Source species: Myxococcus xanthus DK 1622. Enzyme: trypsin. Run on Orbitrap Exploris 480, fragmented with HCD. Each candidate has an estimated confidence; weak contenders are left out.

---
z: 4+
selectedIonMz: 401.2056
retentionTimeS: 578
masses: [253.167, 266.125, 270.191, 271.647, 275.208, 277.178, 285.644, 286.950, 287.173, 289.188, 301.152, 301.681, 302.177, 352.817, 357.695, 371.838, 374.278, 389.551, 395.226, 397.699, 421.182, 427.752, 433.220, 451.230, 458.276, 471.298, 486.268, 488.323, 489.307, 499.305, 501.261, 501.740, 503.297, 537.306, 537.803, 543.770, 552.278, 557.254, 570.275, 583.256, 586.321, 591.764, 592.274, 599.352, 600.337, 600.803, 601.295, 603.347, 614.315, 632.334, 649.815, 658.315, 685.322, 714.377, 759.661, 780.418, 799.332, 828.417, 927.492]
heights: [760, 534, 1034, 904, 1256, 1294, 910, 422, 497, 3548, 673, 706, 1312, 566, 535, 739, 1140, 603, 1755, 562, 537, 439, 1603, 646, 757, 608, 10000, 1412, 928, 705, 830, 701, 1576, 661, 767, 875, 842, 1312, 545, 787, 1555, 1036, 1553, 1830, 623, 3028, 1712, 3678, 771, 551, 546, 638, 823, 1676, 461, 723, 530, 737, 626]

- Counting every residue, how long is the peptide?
  A total of 15 residues.

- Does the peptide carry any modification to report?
  No, none.

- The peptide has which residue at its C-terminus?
  K (lysine).

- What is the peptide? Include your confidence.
  TGKDPGEHYQSLAAK
ID confidence: highly likely
Other possibilities: none in contention

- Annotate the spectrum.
  289.188 (y3 +AAK), 489.307 (y5 +SL), 780.418 (y7 +YQ), 552.278 (y10 2+ +GEH), 600.803 (y11 2+ +P), 658.315 (y12 2+ +D), 287.173 (b3 +TGK), 685.322 (b7), 557.254 (b10 2+ +HYQ), 371.838 (b10 3+), 471.298 (y5-H2O), 599.352 (y6-H2O), 600.337 (y6-NH3), 543.770 (y10-NH3 2+), 649.815 (y12-NH3 2+), 591.764 (b11-H2O 2+), 301.152 (int(GKD)), 421.182 (int(PGEH))
Further peaks fit a co-eluting peptide: LRSEIDNVKK (3+), giving 270.191 (b2), 275.208 (y2), 374.278 (y3), 486.268 (b4), 488.323 (y4), 603.347 (y5), 714.377 (b6), 927.492 (b8)